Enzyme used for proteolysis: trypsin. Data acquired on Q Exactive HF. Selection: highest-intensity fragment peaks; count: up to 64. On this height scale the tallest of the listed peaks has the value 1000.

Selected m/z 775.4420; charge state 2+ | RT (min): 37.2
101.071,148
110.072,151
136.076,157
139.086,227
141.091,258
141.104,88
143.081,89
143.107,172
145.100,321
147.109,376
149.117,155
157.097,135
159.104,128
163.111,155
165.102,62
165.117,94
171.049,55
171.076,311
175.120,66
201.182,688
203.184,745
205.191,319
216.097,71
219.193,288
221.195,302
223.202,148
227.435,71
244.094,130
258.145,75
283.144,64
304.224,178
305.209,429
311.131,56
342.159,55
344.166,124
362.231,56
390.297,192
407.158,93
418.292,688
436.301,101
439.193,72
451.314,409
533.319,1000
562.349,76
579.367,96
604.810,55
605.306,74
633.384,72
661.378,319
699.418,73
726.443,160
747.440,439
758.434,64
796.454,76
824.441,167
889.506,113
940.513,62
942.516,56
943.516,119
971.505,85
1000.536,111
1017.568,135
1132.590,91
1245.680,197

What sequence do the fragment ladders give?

With a charge of 2+, the precursor at m/z 775.4420 amounts to 1548.869 Da as a neutral molecule.

y ions, from the C-terminus, starting at water plus a proton (19.018):
y1 451.314: +432.296 = K(+304.21)
y2 579.367: +128.053 = Q
y3 726.443: +147.076 = F
y4 889.506: +163.063 = Y
y5 1017.568: +128.062 = Q
y6 1132.590: +115.022 = maybe D
Intact peptide (MH+) less the final y ion: 417.29 = L/I with the terminal +304.21

b series, read from the N-terminus, beginning at a proton (1.007):
b1 418.292: +417.285 = L/I with the terminal +304.21
b2 533.319: +115.027 = maybe D
b3 661.378: +128.059 = Q
b4 824.441: +163.063 = Y
b5 971.505: +147.064 = F
From the end of the b ladder to the whole peptide (MH+, less water): 560.36 = possibly K(+304.21) + Q (order not shown)

Combined: (itraq8)-L<115.027>QYFQK(itraq8). These steps give only the mass of each gap. L stands for leucine or isoleucine, which have the same mass.

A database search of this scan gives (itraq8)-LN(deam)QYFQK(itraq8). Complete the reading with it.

N(deam) accounts for the 115.027 gap (calc. 115.027).
Total: 1548.876 Da calculated, 1548.869 Da from the precursor.

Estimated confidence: high
Fragment matches: y1+ = 451.314, y2+ = 579.367, y3+ = 726.443, y4+ = 889.506, y5+ = 1017.568, y6+ = 1132.590, b1+ = 418.292, b2+ = 533.319, b3+ = 661.378, b4+ = 824.441, b5+ = 971.505, y2-NH3+ = 562.349, y5-NH3+ = 1000.536, a1+ = 390.297, a3+ = 633.384, a5+ = 943.516, int(QYF) = 439.193, imm. Q = 101.071, imm. Y = 136.076, cleaved tag = 305.209